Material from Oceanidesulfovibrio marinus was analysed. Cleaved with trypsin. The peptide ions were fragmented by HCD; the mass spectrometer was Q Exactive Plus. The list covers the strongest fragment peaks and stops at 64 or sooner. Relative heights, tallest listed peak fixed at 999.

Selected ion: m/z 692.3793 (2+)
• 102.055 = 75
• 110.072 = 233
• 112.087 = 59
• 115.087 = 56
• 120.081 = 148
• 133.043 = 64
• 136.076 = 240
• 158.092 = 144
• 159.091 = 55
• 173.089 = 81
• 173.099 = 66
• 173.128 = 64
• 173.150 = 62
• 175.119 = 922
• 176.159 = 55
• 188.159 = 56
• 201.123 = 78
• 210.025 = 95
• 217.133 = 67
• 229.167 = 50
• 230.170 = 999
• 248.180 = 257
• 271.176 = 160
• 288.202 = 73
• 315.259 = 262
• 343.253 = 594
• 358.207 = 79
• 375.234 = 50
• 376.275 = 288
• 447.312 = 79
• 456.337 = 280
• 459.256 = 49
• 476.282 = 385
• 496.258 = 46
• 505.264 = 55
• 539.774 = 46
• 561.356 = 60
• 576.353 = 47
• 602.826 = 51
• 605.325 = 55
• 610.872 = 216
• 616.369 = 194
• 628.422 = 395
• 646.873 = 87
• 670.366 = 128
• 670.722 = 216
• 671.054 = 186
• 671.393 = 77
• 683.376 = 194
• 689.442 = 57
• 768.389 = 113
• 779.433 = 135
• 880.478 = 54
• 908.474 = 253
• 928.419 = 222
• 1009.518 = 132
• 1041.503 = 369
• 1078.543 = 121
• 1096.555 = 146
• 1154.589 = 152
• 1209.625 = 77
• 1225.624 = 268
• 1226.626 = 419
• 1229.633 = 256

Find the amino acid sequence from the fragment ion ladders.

The precursor ion at m/z 692.3793 carries charge 2+, so its neutral mass is 1382.744 Da.

y series from the C-terminal end, starting value H2O + H+ (19.018):
y1 175.119: +156.101 = R
y2 288.202: +113.083 = L/I
y3 375.234: +87.032 = S
y4 476.282: +101.048 = T
y5 605.325: +129.043 = E
y6 768.389: +163.064 = Y
y7 928.419: +160.030 = C(+57.02)
y8 1041.503: +113.084 = L/I
Step from the last y ion to MH+: 342.25 = L/I with the terminal +229.16

The b series is read from the N-terminus and starts from a proton (1.007):
b1 343.253: +342.246 = L/I with the terminal +229.16
b2 456.337: +113.084 = L/I
b3 616.369: +160.032 = C(+57.02)
b4 779.433: +163.064 = Y
b5 908.474: +129.041 = E
b6 1009.518: +101.044 = T
b7 1096.555: +87.037 = S
Last b -> MH+ - H2O (whole peptide): 269.19 = tentatively L/I + R, order unknown

Sequence matched: (tmt)-LLC(cam)YETSLR (theoretical mass 1382.743 Da). Note that the steps do not separate L from I.

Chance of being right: 0.99
Assignments:
  102.06 imm E
  112.09 imm R-17
  133.04 imm C(cam)
  136.08 imm Y
  158.09 y1-17
  173.13 SL-28 internal
  175.12 y1
  201.12 SL internal
  230.17 intact tag
  271.18 y2-17
  288.20 y2
  315.26 a1
  343.25 b1
  358.21 y3-17
  375.23 y3
  456.34 b2
  459.26 y4-17
  476.28 y4
  605.33 y5
  616.37 b3
  683.38 p-18^2+
  768.39 y6
  779.43 b4
  880.48 a5
  908.47 b5
  928.42 y7
  1009.52 b6
  1041.50 y8
  1078.54 b7-18
  1096.56 b7